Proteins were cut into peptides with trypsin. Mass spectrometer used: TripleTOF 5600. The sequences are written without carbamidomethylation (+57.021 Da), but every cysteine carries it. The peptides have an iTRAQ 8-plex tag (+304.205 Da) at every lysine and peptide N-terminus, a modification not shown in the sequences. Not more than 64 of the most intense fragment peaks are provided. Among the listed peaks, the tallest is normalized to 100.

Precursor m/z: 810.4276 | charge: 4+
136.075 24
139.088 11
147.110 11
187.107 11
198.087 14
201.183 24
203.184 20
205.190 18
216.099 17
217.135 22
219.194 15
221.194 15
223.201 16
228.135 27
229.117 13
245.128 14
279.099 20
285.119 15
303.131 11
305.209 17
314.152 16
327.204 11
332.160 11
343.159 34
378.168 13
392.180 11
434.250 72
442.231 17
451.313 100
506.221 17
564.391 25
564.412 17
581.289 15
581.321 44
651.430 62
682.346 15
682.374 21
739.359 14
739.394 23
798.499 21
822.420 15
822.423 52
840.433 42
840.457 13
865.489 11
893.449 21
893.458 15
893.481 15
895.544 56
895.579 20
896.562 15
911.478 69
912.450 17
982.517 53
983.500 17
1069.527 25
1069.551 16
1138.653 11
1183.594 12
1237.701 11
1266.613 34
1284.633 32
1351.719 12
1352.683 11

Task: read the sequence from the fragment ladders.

With a charge of 4+, the precursor at m/z 810.4276 amounts to 3237.681 Da as a neutral molecule.

We read the y series from the C-terminus, starting from water plus a proton (19.018):
y1 451.313: +432.295 = K(+304.21)
y2 564.412: +113.099 = L/I
y3 651.430: +87.018 = S
y4 798.499: +147.069 = F
y5 895.544: +97.045 = P
y? 1237.701: +342.157 = unidentified residues
Going from the last y ion to the whole peptide (MH+): 2000.99 = unidentified residues

b ions: N-terminus first, starting mass one proton (1.007):
b1 434.250: +433.243 = E with the terminal +304.21
b2 581.321: +147.071 = F
b3 682.374: +101.053 = T
b4 739.394: +57.020 = G
b5 840.433: +101.039 = T
b6 911.478: +71.045 = A
b7 982.517: +71.039 = A
b8 1069.551: +87.034 = S
b9 1183.594: +114.043 = N
b10 1284.633: +101.039 = T

b 1284.633 plus y 1237.701 differs from the neutral mass plus two protons by 717.36 = unidentified residues

Putting the steps together: EFTGTAASNT[gap 717.36][gap 342.157]PFSLK. This is not a full sequence. L = Leu or Ile.

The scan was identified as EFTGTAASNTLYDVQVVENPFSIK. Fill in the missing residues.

- LYDVQV: calculated 717.370, observed 717.36
- VEN: calculated 342.154, observed 342.157
Whole peptide: calculated 3237.702 Da, measured 3237.681.

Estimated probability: 99%
Fragment ions: 451.31 is y1; 564.41 is y2; 651.43 is y3; 798.50 is y4; 895.54 is y5; 1138.65 is y7; 1237.70 is y8; 434.25 is b1; 581.32 is b2; 682.37 is b3; 739.39 is b4; 840.43 is b5; 911.48 is b6; 982.52 is b7; 1069.55 is b8; 1183.59 is b9; 1284.63 is b10; 822.42 is b5-H2O; 893.46 is b6-H2O; 1266.61 is b10-H2O; 198.09 is internal NT-H2O; 216.10 is internal NT; 217.14 is internal PF-CO; 228.14 is internal VQ; 229.12 is internal VE; 245.13 is internal PF; 279.10 is internal YD; 285.12 is internal SNT-H2O; 303.13 is internal SNT; 314.15 is internal PFS-H2O; 327.20 is internal VQV; 332.16 is internal PFS; 343.16 is internal DVQ; 378.17 is internal YDV; 392.18 is internal LYD; 442.23 is internal DVQV; 506.22 is internal YDVQ; 136.08 is immonium Y; 305.21 is tag ion